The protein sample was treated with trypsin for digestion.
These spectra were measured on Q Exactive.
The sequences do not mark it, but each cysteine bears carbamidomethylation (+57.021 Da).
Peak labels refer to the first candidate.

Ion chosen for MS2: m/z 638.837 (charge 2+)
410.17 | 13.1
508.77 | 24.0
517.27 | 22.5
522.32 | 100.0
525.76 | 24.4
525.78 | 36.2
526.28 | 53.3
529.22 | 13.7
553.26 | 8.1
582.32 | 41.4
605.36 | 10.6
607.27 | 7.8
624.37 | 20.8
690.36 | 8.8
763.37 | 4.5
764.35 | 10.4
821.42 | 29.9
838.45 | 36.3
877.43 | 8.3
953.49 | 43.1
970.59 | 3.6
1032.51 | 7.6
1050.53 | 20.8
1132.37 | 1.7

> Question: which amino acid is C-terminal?
Arginine, symbol R.

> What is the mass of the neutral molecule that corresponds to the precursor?
It is 1275.659 Da, since (m/z − 1.00728) × 2 gives that value.

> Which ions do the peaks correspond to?
522.32,y4
953.49,y8
582.32,y10++
838.45,y7
525.78,y9++
821.42,y7-NH3
517.27,y9-NH3++
1050.53,y9
605.36,y5-H2O
1032.51,y9-H2O

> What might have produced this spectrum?
[Acetyl]-ALPDSQTPHLR
Conf.: near certain

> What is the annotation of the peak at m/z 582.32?
You are looking at y10++ at m/z 582.32, which corresponds to the last 10 residues (LPDSQTPHLR), charge 2+.